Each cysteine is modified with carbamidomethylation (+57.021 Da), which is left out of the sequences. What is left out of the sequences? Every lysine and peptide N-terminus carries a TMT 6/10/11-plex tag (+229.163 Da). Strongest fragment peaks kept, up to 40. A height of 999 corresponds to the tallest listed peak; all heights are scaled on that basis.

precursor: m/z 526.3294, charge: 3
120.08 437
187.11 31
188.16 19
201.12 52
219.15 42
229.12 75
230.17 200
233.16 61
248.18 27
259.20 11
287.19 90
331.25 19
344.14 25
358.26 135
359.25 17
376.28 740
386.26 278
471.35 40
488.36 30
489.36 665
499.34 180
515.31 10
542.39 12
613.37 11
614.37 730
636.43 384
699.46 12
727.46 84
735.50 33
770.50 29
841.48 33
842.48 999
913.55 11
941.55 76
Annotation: y1 +K at 376.28, y2 +L at 489.36, y3 +F at 636.43, y4 +V at 735.50, b1 +G at 287.19, b2 +V at 386.26, b3 +I at 499.34, b4 +D at 614.37, b5 +L at 727.46, b6 +D at 842.48, b7 +V at 941.55, y1-NH3 at 359.25, a1 at 259.20, a2 at 358.26, a3 at 471.35, a5 at 699.46, a7 at 913.55, int ID-CO at 201.12, int ID at 229.12, int DLD at 344.14, F immonium at 120.08, tag ion at 230.17
What it could be:
1. GVIDLDVFLK - confident
PTMs: only the fixed ones
Elemental formula: C69[13C]8H127N13[15N]2O19
Calculated mass: 1575.9642 Da
Precursor error: +1.4 ppm
Cleavages seen: 9 of 9
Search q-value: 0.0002
Protein match: Tumor susceptibility gene 101 protein (TSG101, Q99816)
Observed mass: 1575.966 Da

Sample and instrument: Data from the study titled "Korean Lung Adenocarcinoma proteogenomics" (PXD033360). Biological source: Homo sapiens. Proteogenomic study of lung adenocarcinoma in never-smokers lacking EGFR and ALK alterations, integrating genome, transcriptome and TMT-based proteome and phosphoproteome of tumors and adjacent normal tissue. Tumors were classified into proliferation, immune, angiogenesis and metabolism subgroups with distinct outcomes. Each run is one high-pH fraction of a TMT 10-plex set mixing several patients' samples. Recorded for this sample: material: lung tissue; clinical group: never-smoker lung adenocarcinoma without EGFR or ALK alteration; extract: tryptic peptides, high-pH reversed-phase fraction, global proteome; fraction: 16. The protease here was trypsin. Spectra were acquired by HCD fragmentation; the instrument was Q Exactive.